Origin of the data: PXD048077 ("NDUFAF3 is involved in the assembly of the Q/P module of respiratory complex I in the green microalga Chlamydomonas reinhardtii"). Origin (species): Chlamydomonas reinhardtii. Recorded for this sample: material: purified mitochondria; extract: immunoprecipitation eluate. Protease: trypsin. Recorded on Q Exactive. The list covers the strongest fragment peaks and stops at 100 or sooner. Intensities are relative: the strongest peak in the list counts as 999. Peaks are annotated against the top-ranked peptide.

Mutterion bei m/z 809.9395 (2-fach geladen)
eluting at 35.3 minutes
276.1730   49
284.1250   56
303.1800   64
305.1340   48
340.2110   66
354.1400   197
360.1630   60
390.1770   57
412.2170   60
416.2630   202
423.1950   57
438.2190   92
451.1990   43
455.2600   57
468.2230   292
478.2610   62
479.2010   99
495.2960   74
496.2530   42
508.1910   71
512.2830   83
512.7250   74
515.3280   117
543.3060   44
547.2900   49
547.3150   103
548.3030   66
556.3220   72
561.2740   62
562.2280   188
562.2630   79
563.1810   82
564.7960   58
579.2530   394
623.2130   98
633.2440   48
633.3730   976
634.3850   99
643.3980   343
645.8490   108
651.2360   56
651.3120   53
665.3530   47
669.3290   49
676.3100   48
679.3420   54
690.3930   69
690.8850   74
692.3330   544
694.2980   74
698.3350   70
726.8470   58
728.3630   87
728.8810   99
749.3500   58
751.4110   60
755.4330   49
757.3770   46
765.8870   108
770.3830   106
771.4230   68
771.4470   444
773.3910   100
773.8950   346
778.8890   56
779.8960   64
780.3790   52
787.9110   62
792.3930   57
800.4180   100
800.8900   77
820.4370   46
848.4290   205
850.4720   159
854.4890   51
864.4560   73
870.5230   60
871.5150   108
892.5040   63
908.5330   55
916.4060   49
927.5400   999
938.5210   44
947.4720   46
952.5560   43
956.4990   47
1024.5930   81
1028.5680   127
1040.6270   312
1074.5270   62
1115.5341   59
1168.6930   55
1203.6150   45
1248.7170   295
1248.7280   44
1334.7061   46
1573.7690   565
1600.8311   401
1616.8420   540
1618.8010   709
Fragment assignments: 303.1800 y2; 354.1400 b3; 416.2630 y3; 451.1990 b4; 455.2600 internal-VQQV; 468.2230 internal-QNPQ; 495.2960 internal-PQLGV; 515.3280 y4; 562.2280 b5-NH3; 579.2530 b5; 633.3730 y11 2+; 643.3980 y5; 690.3930 y12 2+; 692.3330 b6; 749.3500 b7; 771.4470 y6; 820.4370 a8; 848.4290 b8; 870.5230 y7; 927.5400 y8; 1040.6270 y9; 1168.6930 y10; 1203.6150 b11; 1248.7170 y11-NH3
Candidate peptides:
1. [Gln->pyro-Glu]-QQNPQLGVQQVLQR: 0.99
Modified residues: cyclisation to pyroglutamate on the N-terminus
Theoretical neutral mass: 1617.8587 Da
Error: +3.5 ppm
Backbone bonds with an ion: 11 of 13
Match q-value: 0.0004